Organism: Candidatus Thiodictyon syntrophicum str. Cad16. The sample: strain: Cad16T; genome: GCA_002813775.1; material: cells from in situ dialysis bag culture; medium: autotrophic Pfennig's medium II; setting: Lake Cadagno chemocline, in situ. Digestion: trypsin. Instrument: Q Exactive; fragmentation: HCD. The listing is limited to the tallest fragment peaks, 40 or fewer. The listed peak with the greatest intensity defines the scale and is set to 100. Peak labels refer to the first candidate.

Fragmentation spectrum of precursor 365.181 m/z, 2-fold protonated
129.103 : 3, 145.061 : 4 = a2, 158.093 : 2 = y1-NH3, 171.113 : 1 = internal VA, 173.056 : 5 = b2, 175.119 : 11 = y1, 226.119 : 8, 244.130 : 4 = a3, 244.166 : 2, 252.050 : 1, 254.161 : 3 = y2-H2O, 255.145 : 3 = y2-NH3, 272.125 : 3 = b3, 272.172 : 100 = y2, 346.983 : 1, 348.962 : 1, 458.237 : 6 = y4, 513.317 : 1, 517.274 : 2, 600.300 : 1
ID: DGVADPR
Estimated confidence: 0.98
Matched intensity: 87%
Backbone bonds with an ion: 4 of 6
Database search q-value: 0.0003
Protein: Phage tail protein (THSYN_15335, A0A2K8U9F4)
Position in protein: 92-98
Stretches of unproven order: D1-G2, A4-D5